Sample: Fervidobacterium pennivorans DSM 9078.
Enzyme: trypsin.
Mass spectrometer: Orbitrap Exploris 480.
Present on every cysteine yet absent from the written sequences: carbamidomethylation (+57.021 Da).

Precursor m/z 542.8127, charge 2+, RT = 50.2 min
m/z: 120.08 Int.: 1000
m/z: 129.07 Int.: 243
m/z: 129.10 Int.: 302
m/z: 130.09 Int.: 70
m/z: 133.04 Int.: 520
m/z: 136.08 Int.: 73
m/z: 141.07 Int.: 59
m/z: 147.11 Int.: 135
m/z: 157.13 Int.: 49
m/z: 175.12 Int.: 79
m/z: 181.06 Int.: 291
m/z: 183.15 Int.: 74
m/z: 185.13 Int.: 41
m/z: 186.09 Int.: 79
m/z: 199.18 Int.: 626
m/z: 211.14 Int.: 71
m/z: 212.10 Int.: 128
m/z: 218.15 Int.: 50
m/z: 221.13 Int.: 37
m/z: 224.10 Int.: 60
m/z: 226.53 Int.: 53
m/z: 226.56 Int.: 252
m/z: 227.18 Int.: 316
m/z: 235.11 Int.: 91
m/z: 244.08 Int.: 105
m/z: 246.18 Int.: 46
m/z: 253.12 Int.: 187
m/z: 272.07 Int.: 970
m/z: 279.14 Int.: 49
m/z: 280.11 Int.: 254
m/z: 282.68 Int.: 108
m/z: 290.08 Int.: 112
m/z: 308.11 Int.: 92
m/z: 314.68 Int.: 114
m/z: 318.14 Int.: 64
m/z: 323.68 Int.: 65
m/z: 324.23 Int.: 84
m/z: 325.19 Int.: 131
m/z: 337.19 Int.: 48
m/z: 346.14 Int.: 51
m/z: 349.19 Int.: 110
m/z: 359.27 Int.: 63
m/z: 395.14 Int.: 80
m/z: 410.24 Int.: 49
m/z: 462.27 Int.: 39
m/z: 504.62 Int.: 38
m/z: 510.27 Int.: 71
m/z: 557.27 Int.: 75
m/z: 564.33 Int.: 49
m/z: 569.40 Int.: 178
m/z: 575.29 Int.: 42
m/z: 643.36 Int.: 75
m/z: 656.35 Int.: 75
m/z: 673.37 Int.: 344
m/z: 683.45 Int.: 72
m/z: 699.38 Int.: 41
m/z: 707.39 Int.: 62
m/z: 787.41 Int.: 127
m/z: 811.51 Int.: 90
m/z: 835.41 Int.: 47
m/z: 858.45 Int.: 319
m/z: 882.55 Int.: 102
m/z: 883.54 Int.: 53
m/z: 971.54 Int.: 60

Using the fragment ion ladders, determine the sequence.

Since the precursor at m/z 542.8127 has charge 2+, its neutral mass is 1083.611 Da.

The y ions, taken from the C-terminus, build up from water plus a proton (19.018):
y1 147.11: +128.09 = K
y2 218.15: +71.04 = A
y3 349.19: +131.04 = M
y4 462.27: +113.08 = L/I
y6 673.37: +211.10 = tentatively N + P, order unknown
y7 787.41: +114.04 = N
y8 858.45: +71.04 = A
y9 971.54: +113.09 = L/I
Remaining mass between the last y ion and MH+: 113.08 = L/I

These steps get as far as LLAN{211.10}LMAK, leaving the gaps open. Any L could be I.

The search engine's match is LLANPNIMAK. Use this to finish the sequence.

PN weighs 211.096, for the gap of 211.10.
Whole peptide: calculated 1083.611 Da, measured 1083.611.

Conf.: 0.99
Peak assignments:
mz,ion
129.10,y1-H2O
130.09,y1-NH3
147.11,y1
199.18,a2
218.15,y2
227.18,b2
325.19,internal PNI
337.19,y6^2
349.19,y3
462.27,y4
656.35,y6-NH3
673.37,y6
787.41,y7
858.45,y8
971.54,y9
Probable second peptide in the scan: EGLKM[Oxidation]VAAGANPILVK, charge 3, m/z 542.98; its peaks: y2 246.18, y3 359.27, y5 569.40, b5 575.29, y6 683.45